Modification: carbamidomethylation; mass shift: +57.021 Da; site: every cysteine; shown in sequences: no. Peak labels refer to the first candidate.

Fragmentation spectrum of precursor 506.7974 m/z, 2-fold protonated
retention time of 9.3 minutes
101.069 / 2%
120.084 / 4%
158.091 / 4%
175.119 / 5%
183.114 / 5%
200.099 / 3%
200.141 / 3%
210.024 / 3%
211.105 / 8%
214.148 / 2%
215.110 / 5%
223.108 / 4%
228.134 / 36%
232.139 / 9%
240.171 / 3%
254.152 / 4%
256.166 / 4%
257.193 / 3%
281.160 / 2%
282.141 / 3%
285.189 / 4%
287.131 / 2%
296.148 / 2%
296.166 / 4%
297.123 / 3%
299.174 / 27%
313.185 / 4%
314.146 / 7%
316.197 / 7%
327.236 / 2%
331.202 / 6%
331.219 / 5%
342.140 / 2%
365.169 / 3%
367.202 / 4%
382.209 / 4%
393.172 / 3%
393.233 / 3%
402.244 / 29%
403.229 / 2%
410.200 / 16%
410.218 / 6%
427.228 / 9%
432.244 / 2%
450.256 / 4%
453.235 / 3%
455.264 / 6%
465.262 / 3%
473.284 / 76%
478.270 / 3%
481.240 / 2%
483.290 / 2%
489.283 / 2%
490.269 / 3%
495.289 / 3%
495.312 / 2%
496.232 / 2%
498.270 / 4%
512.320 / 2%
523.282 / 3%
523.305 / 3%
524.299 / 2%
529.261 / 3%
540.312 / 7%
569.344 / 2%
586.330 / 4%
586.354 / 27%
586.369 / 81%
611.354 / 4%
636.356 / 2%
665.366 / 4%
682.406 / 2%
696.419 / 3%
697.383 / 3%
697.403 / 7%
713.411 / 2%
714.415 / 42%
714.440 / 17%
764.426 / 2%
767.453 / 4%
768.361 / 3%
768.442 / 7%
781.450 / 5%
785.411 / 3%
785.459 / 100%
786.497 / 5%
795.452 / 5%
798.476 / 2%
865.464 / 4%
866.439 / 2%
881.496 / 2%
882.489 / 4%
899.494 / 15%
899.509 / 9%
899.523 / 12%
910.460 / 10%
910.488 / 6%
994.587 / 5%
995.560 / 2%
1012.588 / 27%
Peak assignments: y1 (175.119) | y2 (232.139) | y4 (402.244) | y5 (473.284) | y6 (586.369) | y7 (714.415) | y8 (785.459) | y8 2+ (393.233) | y9 (899.509) | y9 2+ (450.256) | b2 (228.134) | b3 (299.174) | b4 (427.228) | b5 (540.312) | b6 (611.354) | b8 (781.450) | y1-NH3 (158.091) | y2-NH3 (215.110) | y6-NH3 (569.344) | y7-NH3 (697.403) | y8-NH3 (768.442) | y9-NH3 (882.489) | b2-NH3 (211.105) | b3-H2O (281.160) | b3-NH3 (282.141) | b4-NH3 (410.200) | b5-NH3 (523.282) | b7-NH3 (665.366) | b8-NH3 (764.426) | a2 (200.141) | a5 (512.320) | precursor (1012.588) | int. LAA (256.166) | int. AQL (313.185) | int. NAQ (314.146) | Q immonium (101.069)
Match: LNAQLAAVGR
Reliability: secure, 99%
Not ruled out: none close
Modified residues: none
Chemical formula: C43H77N15O13
Monoisotopic mass: 1011.5825 Da
Matched intensity: 67%
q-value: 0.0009
Measured neutral mass: 1011.580 Da
Residues whose order the peaks leave open: A7-V8

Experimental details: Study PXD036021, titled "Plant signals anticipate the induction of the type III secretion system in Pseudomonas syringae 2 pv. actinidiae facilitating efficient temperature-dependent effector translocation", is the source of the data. Organism(s): Pseudomonas syringae. Secretome of Pseudomonas syringae pv. actinidiae biovar 3 was compared after 24 h in hrp-inducing minimal medium with or without kiwifruit or tomato leaf extract. The study asks how plant signals and temperature affect type III secretion and protein secretion. Digest: trypsin. The measurements were made on TripleTOF 5600.